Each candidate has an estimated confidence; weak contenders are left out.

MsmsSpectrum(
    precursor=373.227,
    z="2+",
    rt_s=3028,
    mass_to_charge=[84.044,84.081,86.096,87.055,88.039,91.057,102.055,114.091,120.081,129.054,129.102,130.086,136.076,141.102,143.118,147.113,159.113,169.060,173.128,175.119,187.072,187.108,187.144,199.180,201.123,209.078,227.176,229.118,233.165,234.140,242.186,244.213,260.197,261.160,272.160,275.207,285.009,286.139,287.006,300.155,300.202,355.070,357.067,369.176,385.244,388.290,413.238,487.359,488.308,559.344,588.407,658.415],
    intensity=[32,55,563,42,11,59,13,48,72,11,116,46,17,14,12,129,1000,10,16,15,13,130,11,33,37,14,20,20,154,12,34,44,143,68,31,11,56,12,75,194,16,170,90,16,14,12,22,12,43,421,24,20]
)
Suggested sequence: SVADILK, probability 0.50 / SVADLIK, probability 0.50
These differ only by I and L, which have the same mass.
Fragment matches for the first candidate:
imm(K-NH3) 84.081
imm(L/I) 86.096
imm(D) 88.039
y(1)-H2O 129.102
y(1)-NH3 130.086
y(1) 147.113
a(2) 159.113
AD internal 187.072
b(2) 187.108
IL-CO internal 199.180
DI-CO internal 201.123
IL internal 227.176
DI internal 229.118
y(2)-H2O 242.186
y(2) 260.197
VAD internal 286.139
ADI internal 300.155
ADIL internal 413.238
y(4) 488.308
y(5) 559.344
y(6) 658.415

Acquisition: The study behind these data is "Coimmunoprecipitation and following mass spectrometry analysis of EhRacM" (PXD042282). Sample origin: Entamoeba histolytica HM-1:IMSS. The sample: strain: HM-1:IMSS; material: trophozoites; genotype: HA-EhRacM overexpression; treatment: DSP crosslinking; medium: BIS medium; extract: anti-HA co-immunoprecipitation eluate. The peptides come from proteins digested with trypsin. The spectra were recorded on Orbitrap Fusion Lumos.